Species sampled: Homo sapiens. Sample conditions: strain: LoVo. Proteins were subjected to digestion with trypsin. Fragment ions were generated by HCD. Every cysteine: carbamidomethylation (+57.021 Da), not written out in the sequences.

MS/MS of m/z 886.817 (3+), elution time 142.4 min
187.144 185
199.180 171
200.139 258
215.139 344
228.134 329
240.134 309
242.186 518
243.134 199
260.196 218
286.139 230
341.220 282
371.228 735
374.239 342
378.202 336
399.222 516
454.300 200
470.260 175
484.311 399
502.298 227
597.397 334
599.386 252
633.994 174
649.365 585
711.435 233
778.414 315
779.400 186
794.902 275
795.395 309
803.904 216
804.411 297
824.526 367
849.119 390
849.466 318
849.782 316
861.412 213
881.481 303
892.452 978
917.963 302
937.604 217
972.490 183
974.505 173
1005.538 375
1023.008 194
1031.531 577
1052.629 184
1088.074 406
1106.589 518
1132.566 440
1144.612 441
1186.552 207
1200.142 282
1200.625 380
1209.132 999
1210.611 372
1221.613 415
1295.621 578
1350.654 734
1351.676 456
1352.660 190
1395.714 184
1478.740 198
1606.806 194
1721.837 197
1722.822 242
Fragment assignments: 187.144 internal-TI-CO; 200.139 internal-IN-CO; 215.139 internal-TI; 228.134 internal-IN; 242.186 b2+; 243.134 internal-EL; 260.196 y2+; 341.220 internal-LIN; 371.228 b3+; 374.239 y3+; 454.300 internal-LINI; 470.260 internal-ELIN; 484.311 b4+; 502.298 y4+; 597.397 b5+; 649.365 y5+; 711.435 b6+; 778.414 y6+; 794.902 y13-H2O++; 795.395 y13-NH3++; 803.904 y13++; 804.411 y13++ M+1; 824.526 b7+; 849.119 y21+++; 861.412 y14++; 892.452 y7+; 917.963 y15++; 937.604 b8+; 974.505 y16++; 1005.538 y8+; 1023.008 y17-NH3++; 1031.531 y17++; 1052.629 b9+; 1088.074 y18++; 1106.589 y9+; 1144.612 y19++; 1200.142 b20++; 1200.625 y20-NH3++; 1209.132 y20++; 1221.613 y10+; 1350.654 y11+; 1478.740 y12+; 1606.806 y13+; 1721.837 y14+
Sequence: IKELINIIDQKEDTINEFQNLK, high
PTMs: none | Bonds covered: 20 of 21 | Protein: Kinesin-like protein KIF20B (KIF20B, Q96Q89) | Protein's organism: Homo sapiens | Observed mass: 2657.429 Da